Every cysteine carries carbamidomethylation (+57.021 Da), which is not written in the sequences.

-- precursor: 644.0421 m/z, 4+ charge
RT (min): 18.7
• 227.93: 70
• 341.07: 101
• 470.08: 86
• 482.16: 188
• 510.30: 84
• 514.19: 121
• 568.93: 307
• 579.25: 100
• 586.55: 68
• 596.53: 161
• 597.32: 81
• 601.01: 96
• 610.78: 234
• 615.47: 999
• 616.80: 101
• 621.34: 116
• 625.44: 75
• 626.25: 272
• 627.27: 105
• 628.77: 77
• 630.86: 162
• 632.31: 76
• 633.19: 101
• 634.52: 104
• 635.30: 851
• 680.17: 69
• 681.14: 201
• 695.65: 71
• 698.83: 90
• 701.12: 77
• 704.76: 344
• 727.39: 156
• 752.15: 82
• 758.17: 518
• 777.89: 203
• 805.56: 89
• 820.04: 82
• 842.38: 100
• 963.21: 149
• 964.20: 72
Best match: N[Deamidated]GECATKKETCTTKPGETCMIR
Certainty: 0.85
Not ruled out: none in contention
Modified residues: deamidation on N1
Monoisotopic mass: 2572.1390 Da
Bond coverage: 9 of 21
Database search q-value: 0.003
Precursor neutral mass: 2572.139 Da
Order not fixed by the main ion series: N1-E3, T6-K8, C11-K14, P15-E17, C19-R22
Peak annotations: 579.25 y4; 680.17 y5; 963.21 y8; 482.16 y8 2+; 727.39 y12 2+; 777.89 y13 2+; 842.38 y14 2+; 681.14 y17 3+; 704.76 y18 3+; 758.17 y19 3+; 510.30 b9 2+; 964.20 y8 isotope

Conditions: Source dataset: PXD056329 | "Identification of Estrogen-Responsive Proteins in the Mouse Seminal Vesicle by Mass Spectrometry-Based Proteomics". The sample under study is from Mus musculus. The sample: strain: CD-1; material: seminal vesicle; health: orchidectomized; treatment: vehicle (corn oil); time: 5 days daily injection, 24 h after last dose. Proteolysis: trypsin. Measurements were performed with LTQ Orbitrap Velos as the instrument. Expect fragment mass errors of up to 0.5 m/z.